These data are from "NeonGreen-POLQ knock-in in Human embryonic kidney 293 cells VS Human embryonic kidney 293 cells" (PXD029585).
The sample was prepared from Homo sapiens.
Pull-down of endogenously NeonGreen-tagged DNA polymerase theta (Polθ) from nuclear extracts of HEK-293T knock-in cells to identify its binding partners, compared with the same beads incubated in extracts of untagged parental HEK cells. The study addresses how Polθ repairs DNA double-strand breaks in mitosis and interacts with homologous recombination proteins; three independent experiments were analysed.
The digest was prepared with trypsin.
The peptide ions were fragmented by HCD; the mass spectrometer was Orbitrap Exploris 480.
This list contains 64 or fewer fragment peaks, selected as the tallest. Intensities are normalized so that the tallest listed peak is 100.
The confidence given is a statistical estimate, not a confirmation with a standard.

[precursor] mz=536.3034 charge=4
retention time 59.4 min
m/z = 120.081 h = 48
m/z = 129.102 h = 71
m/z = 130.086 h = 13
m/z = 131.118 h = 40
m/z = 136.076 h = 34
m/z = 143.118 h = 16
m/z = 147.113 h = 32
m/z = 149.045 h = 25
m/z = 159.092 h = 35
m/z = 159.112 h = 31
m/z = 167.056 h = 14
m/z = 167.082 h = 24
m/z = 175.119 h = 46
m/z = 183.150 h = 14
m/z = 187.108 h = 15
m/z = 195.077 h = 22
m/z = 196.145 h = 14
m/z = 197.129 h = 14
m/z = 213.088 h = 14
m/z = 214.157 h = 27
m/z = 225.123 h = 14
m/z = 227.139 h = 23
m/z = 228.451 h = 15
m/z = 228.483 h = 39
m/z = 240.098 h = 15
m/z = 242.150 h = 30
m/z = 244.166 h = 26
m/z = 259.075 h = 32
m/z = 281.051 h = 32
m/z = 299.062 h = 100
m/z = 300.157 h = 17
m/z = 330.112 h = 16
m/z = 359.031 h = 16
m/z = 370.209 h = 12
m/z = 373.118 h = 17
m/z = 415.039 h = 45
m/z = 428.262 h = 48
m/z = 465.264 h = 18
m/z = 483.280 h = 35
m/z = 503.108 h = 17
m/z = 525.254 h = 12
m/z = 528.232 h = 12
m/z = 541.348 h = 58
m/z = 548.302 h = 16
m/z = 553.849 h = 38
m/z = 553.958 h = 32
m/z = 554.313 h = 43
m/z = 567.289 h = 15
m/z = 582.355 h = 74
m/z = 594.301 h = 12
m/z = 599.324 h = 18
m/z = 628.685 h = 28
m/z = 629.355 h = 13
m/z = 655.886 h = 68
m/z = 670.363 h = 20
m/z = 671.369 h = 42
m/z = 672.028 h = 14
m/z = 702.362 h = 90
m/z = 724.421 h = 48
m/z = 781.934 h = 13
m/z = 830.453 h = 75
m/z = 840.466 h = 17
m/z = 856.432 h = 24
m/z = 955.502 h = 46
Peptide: IQQLPDHFGPGPVNVVLRR, 99%
Mods: none | Formula: C97H156N30O25 | Monoisotopic mass: 2141.1858 Da | Mass error: -0.6 ppm | Matched intensity: 28% | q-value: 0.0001 | Species: Homo sapiens | Observed mass: 2141.184 Da | Order taken from the database: I1-Q2, G11-R18
Annotated peaks: [(175.119, "y1 +R"), (553.849, "y10^2+"), (582.355, "y11^2+ +G"), (655.886, "y12^2+ +F"), (724.421, "y13^2+ +H"), (483.280, "y13^3+"), (781.934, "y14^2+ +D"), (830.453, "y15^2+ +P"), (242.150, "b2 +IQ"), (370.209, "b3 +Q"), (567.289, "b10^2+"), (225.123, "b2-NH3"), (214.157, "a2"), (120.081, "imm. F")]